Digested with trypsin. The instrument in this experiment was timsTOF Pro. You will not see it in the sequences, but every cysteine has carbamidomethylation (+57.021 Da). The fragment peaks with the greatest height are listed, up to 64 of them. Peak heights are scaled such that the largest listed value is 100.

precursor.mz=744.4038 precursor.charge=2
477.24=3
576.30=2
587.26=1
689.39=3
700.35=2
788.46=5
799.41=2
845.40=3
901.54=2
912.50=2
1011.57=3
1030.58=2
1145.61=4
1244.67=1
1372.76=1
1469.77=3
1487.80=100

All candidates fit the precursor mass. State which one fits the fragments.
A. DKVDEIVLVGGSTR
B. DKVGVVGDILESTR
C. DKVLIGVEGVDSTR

Answer: A
b and y ions matched to peaks: 14 for A, 3 for B and 3 for C.

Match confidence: 99%
Fragment assignments: {"477.24": "y5", "576.30": "y6", "587.26": "b5", "689.39": "y7", "700.35": "b6", "788.46": "y8", "799.41": "b7", "901.54": "y9", "912.50": "b8", "1011.57": "b9", "1030.58": "y10", "1145.61": "y11", "1244.67": "y12", "1372.76": "y13", "1487.80": "precursor"}